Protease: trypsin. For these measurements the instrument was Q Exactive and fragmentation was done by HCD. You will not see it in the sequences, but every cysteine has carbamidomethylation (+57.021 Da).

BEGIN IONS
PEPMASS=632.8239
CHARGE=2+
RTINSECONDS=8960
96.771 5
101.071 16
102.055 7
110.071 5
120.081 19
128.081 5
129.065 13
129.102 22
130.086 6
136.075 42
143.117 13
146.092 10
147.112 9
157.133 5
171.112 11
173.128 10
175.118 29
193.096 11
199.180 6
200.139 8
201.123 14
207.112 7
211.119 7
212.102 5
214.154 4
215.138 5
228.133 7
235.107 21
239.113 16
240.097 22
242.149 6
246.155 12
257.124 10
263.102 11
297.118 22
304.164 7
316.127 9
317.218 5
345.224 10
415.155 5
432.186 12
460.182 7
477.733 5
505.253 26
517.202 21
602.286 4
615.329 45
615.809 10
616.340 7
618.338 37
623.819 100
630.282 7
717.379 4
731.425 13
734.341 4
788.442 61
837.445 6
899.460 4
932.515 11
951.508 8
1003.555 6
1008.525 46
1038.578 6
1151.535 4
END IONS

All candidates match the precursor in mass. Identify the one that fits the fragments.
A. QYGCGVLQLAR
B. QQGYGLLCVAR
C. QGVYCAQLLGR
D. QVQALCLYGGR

Option: B; peptide: QQGYGLLCVAR.

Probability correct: 99%
Assignments:
* 175.118 = y1+
* 246.155 = y2+
* 345.224 = y3+
* 505.253 = y4+
* 618.338 = y5+
* 731.425 = y6+
* 788.442 = y7+
* 951.508 = y8+
* 1008.525 = y9+
* 257.124 = b2+
* 239.113 = b2-H2O+
* 240.097 = b2-NH3+
* 297.118 = b3-NH3+
* 460.182 = b4-NH3+
* 517.202 = b5-NH3+
* 630.282 = b6-NH3+
* 101.071 = a1+
* 623.819 = parent-H2O++
* 143.117 = internal-GL-CO
* 171.112 = internal-GL
* 136.075 = immonium Y